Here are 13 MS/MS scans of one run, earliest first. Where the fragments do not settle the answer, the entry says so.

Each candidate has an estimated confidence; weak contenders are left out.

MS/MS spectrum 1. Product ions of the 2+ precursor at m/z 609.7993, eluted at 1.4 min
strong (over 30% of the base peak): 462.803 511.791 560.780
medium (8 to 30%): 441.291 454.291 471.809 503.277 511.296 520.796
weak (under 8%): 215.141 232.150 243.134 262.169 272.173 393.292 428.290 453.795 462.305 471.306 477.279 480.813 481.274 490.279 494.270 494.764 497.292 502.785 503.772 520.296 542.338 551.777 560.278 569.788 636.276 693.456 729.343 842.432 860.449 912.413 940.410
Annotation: b7 940.410, y2-17 262.169, b6-98 729.343, b7-98 842.432, a7 912.413
Possible identities:
1. R(+6.02)C(+57.02)PT(+79.97)PEIQK(+4.03) [low]

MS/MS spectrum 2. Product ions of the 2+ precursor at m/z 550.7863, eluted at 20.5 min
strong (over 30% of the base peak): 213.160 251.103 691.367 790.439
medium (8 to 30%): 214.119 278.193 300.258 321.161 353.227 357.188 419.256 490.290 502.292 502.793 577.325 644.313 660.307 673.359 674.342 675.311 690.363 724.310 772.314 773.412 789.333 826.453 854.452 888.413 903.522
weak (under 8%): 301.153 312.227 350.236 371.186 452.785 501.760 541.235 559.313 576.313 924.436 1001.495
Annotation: y3 +AQK(+4.03) 350.236, y6 +SAS(+79.97) 675.311, y7 +N 789.333, y8 +V 888.413, y9 +L 1001.495, b2 +VL 213.160, b3 +V 312.227, y4-98 419.256, y5-98 490.290, y6-98 577.325, y7-98 691.367, y7-17 772.314, y8-98 790.439, y9-98 903.522, int(VN) 214.119, int(VNS) 301.153
Possible identities:
1. VLVNSAS(+79.97)AQK(+4.03) [high]
Chemical formula: C43H74[2H]4N13O18P | Mass error: +0.4 ppm | Source protein: CLIP-associating protein 2 (CLASP2, O75122)

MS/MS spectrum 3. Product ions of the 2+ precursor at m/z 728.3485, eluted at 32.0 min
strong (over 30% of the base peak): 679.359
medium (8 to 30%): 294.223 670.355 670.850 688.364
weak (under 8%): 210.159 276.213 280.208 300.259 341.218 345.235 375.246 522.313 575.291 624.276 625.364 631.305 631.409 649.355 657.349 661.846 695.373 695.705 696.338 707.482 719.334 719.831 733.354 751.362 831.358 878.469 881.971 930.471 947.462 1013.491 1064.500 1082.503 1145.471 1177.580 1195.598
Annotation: y2 +LR(+6.02) 294.223, y5 +TTE 625.364, y9 1013.491, b2 +R(+6.02)L 276.213, y10-98 1082.503, y11-98 1195.598, b3-98 345.235, b7-98 733.354, b10-98 1064.500, b11-98 1177.580, precursor-98^2+ 679.359, precursor-18^2+ 719.334, precursor-17^2+ 719.831
Possible identities:
1. R(+6.02)LS(+79.97)SGEDTTELR(+6.02) [high]
Chemical formula: C42[13C]12H95N18O26P | Mass error: +1.3 ppm | Source protein: RNA-binding protein 27 (RBM27, Q9P2N5)

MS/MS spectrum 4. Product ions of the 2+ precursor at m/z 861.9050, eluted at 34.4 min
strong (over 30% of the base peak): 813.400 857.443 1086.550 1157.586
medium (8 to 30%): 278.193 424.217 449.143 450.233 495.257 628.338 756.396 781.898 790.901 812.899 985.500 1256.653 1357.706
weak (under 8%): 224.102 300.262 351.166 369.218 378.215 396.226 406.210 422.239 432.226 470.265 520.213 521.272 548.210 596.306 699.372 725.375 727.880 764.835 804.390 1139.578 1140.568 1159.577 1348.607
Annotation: y3 +STR(+6.02) 369.218, y4 +T 470.265, y6 +SA 628.338, y7 +A 699.372, y8 +G 756.396, y9 +T 857.443, y10 +Q 985.500, y11 +T 1086.550, y12 +A 1157.586, y13 +V 1256.653, y14 +T 1357.706, y15^2+ +P 727.880, y12-18 1139.578, y12-17 1140.568, b4-18 449.143, b5-18 548.210
Possible identities:
1. TS(+79.97)PTVATQTGASATSTR(+6.02) [high]
2. T(+79.97)SPTVATQTGASATSTR(+6.02) [very low]
The doubt is over which residue is modified.
Chemical formula: C59[13C]6H114N21O31P | Mass error: +1.5 ppm | Source protein: Protein FAM117B (FAM117B, Q6P1L5)

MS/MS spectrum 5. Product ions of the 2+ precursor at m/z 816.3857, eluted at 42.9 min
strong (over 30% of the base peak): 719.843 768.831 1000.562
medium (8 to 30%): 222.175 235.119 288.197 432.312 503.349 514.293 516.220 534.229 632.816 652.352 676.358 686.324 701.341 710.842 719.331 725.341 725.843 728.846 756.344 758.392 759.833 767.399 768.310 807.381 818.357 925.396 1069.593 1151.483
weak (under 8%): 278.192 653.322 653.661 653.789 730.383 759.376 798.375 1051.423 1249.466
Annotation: y2 +AK(+4.03) 222.175, y4 +PI 432.312, y5 +A 503.349, y10 1000.562, y13^2+ +PHS(+79.97) 701.341, y11-98 1069.593, y13-98^2+ 652.352, b5-98 534.229, precursor-98^2+ 767.399, precursor-18^2+ 807.381
Possible identities:
1. ETPHS(+79.97)PGVEDAPIAK(+4.03) [high]
Chemical formula: C67H103[2H]4N18O27P | Mass error: +1.6 ppm | Source protein: LIM domain and actin-binding protein 1 (LIMA1, Q9UHB6)

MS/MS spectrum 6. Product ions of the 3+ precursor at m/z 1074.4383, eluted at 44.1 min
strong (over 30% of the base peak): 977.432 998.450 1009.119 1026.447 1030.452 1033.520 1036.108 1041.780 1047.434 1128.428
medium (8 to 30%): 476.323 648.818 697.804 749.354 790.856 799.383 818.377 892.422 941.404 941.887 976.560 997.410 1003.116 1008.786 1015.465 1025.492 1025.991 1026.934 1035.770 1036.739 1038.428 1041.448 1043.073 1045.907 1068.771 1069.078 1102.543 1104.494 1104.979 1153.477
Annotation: y3 +K(+4.03)YR(+6.02) 476.323, y8 1033.520, y11^2+ +GHS(+79.97) 697.804, y13^2+ +SV 790.856, y16^2+ +ADD 941.404, y18^2+ +PD 1047.434, y20^2+ +PD 1153.477, b7 749.354, b10 +S(+79.97)PD 1128.428, y9-98 1102.543, y11-98^2+ 648.818, y14-98^2+ 799.383, y16-98^2+ 892.422, y18-98^2+ 998.450, y18-18^2+ 1038.428, y20-98^2+ 1104.494, b8-98 818.377, b10-98 1030.452, b20-98^2+ 1045.907, precursor-98^3+ 1041.780, precursor-17^3+ 1068.771
Possible identities:
1. K(+4.03)GLNGC(+57.02)DS(+79.97)PDPDADDSVGHS(+79.97)PESEDK(+4.03)YR(+6.02) [high]
Chemical formula: C117[13C]6H181[2H]8N37O58P2S | Mass error: +1.7 ppm | Source protein: Myocyte-specific enhancer factor 2C (MEF2C, Q06413)

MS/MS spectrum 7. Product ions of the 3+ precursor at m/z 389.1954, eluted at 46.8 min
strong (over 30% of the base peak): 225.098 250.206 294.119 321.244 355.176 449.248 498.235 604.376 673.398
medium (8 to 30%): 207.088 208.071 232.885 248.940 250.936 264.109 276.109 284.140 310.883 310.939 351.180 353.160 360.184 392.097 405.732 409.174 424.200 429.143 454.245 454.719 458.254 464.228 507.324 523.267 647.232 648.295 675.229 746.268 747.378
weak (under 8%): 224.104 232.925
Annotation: y2 +VK(+4.03) 250.206, y3 +A 321.244, y4 +W 507.324, y5 +P 604.376, y7^2+ +HS(+79.97) 454.719, y8^2+ +S 498.235, y6-98 673.398, y7-98^2+ 405.732, y8-98^2+ 449.248, b5-98 464.228, int(PWA) 355.176, int(SHS(+79.97)) 392.097, int(PWAV) 454.245
Possible identities:
1. GLSHS(+79.97)PWAVK(+4.03) [very high]
Chemical formula: C50H73[2H]4N14O16P | Mass error: +1.1 ppm | Source protein: Lymphokine-activated killer T-cell-originated protein kinase (PBK, Q96KB5)

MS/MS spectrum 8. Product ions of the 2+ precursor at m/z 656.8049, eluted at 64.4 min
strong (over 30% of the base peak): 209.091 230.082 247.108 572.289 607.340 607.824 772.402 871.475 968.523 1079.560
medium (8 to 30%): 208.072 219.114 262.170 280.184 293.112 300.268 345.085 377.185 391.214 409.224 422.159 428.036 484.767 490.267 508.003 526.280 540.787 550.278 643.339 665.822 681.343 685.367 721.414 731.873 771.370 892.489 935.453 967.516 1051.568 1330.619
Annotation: y2 +EK(+4.03) 280.184, y3 +E 409.224, y4 +Y 572.289, y5 +I 685.367, y6 +S 772.402, y7 +V 871.475, y8 +P 968.523, y8^2+ 484.767, b2 +YT(+79.97) 345.085, y2-18 262.170, y3-18 391.214, y9-98 1051.568, y9-98^2+ 526.280, b2-98 247.108, b6-98 643.339, b8-98 935.453, int(YE) 293.112, int(YEE) 422.159
Possible identities:
1. YT(+79.97)PVSIYEEK(+4.03) [very high]
Chemical formula: C57H82[2H]4N11O22P | Mass error: +1.1 ppm | Source protein: Cysteine-rich protein 2-binding protein (KAT14, Q9H8E8)

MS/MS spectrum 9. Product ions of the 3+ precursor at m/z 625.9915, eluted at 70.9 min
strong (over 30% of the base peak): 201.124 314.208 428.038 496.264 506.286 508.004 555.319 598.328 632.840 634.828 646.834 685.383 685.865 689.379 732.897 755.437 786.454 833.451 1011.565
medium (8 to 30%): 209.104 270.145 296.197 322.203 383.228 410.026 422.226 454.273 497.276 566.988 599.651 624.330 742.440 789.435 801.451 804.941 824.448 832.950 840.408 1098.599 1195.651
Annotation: y4 496.264, y7 +TGK(+4.03) 786.454, y9 +PQ 1011.565, y9^2+ 506.286, y10 +S 1098.599, y11 +P 1195.651, y11^2+ 598.328, b2 +LS 201.124, b3 +L 314.208, y9-18^2+ 497.276, y12-98^2+ 632.840, y13-98^2+ 689.379, y14-98^2+ 732.897, y15-98^2+ 789.435, y16-98^2+ 832.950, b3-18 296.197, b4-18 383.228
Possible identities:
1. LSLSLS(+79.97)PSPQTGK(+4.03)PSMR(+6.02) [very high]
Chemical formula: C70[13C]6H129[2H]4N22O28PS | Mass error: -2.3 ppm | Source protein: Sperm-associated antigen 5 (SPAG5, Q96R06)

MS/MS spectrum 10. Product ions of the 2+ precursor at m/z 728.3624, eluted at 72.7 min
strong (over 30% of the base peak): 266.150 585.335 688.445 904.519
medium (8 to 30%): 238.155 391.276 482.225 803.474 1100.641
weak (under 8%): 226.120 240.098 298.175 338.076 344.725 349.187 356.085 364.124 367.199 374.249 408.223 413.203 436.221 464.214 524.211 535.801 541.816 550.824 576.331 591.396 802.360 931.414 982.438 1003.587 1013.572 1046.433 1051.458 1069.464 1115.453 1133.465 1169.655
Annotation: y3 +PIR(+6.02) 391.276, y5 +SI 591.396, y6 +P 688.445, y6^2+ 344.725, y7 +D 803.474, y8 +T 904.519, y9 +V 1003.587, y10 +P 1100.641, y10^2+ 550.824, b3 +STS(+79.97) 356.085, y3-17 374.249, y10-18^2+ 541.816, y11-98 1169.655, y11-98^2+ 585.335, b3-18 338.076, int(PVT) 298.175, int(S(+79.97)PV) 364.124, int(PVTD) 413.203
Possible identities:
1. STS(+79.97)PVTDPSIPIR(+6.02) [high]
Chemical formula: C53[13C]6H101N16O24P | Mass error: -0.8 ppm | Source protein: ETS-related transcription factor Elf-4 (ELF4, Q99607)

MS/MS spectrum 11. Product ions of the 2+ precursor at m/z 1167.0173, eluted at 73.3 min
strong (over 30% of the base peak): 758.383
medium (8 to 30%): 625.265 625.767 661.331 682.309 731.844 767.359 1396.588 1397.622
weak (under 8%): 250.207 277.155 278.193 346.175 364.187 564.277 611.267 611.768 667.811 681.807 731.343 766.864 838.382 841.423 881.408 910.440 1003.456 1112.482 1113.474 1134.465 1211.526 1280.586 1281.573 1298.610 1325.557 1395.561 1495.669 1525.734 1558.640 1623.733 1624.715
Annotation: y4 564.277, y5 +P 661.331, y6 +P 758.383, y10 1211.526, y11 +N 1325.557, y12 +A 1396.588, y13 +V 1495.669, y15 +GA 1623.733, b2 +YL 277.155, b3 +S 364.187, b8 838.382, y7-98 841.423, y12-98 1298.610, y15-98 1525.734, b3-18 346.175, b15-17 1558.640
Possible identities:
1. YLSMSQGAVANANST(+79.97)PPPYER [high]
2. YLSMSQGAVANANS(+79.97)TPPPYER [very low]
The doubt is over which residue is modified.
Chemical formula: C97H150N27O36PS | Mass error: +0.2 ppm | Source protein: RNA-binding protein 14 (RBM14, Q96PK6)

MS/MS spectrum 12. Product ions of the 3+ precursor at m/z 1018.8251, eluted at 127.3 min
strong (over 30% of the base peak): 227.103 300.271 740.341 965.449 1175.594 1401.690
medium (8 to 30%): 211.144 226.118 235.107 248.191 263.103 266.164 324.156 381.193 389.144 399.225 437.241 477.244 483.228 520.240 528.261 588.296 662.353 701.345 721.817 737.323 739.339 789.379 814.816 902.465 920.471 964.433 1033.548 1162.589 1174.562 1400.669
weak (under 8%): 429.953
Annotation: y2 +DK(+4.03) 266.164, y3 +D 381.193, y4 +F 528.261, y6 +PD 740.341, y8 +PQ 965.449, y8^2+ 483.228, y10 +PL 1175.594, y10^2+ 588.296, y12 +PE 1401.690, y12^2+ 701.345, b2 +DF 263.103, b5 +SGL 520.240, b9 920.471, b10 +L 1033.548, b11 +E 1162.589, b4-18 389.144, b8-18 789.379, b9-18 902.465, a2 235.107, int(PL) 211.144, int(PQ) 226.118, int(PE) 227.103, int(PEP) 324.156, int(PEPL) 437.241, int(PEPLPQ) 662.353
Possible identities:
1. DFSGLSSLLLEQS(+79.97)PVPEPLPQPDFDDK(+4.03) [high]
Chemical formula: C134H201[2H]4N30O49P | Mass error: +2.4 ppm | Source protein: Cell division cycle-associated protein 2 (CDCA2, Q69YH5)

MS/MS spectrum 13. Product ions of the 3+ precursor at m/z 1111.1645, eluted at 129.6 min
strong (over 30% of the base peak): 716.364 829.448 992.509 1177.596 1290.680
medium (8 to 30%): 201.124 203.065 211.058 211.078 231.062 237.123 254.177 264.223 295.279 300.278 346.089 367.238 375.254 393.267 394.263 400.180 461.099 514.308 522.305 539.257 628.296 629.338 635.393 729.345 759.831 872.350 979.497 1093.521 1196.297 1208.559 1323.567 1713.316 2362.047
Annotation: y3 +SVR(+6.02) 367.238, y4 +F 514.308, y5 +D 629.338, y6 +S 716.364, y7 +I 829.448, y8 +Y 992.509, y10 +GQ 1177.596, y11 +L 1290.680, b7-98 628.296, b8-98 729.345, int(IS) 201.124, int(SD) 203.065
Possible identities:
1. TDVS(+79.97)TAATLAGSSNQFGS(+79.97)SVLGQYISDFSVR(+6.02) [very low]
2. TDVS(+79.97)TAATLAGSSNQFGSS(+79.97)VLGQYISDFSVR(+6.02) [very low]
3. TDVS(+79.97)TAATLAGS(+79.97)SNQFGSSVLGQYISDFSVR(+6.02) [very low]
4. TDVS(+79.97)TAATLAGSS(+79.97)NQFGSSVLGQYISDFSVR(+6.02) [very low]
The doubt is over which residue is modified.

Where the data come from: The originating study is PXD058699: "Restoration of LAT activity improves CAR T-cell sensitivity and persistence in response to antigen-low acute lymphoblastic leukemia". The sample derives from Homo sapiens. Experimental condition: strain: Jurkat (CD22BBz CAR clone) co-incubated with NALM6; material: cells; time: 15 min co-incubation; extract: phosphopeptides (TiO2 and Fe-NTA enrichment); fraction: high pH fraction 5. Cleaved with trypsin. The measurements used Q Exactive HF-X as the mass spectrometer and HCD for fragmentation.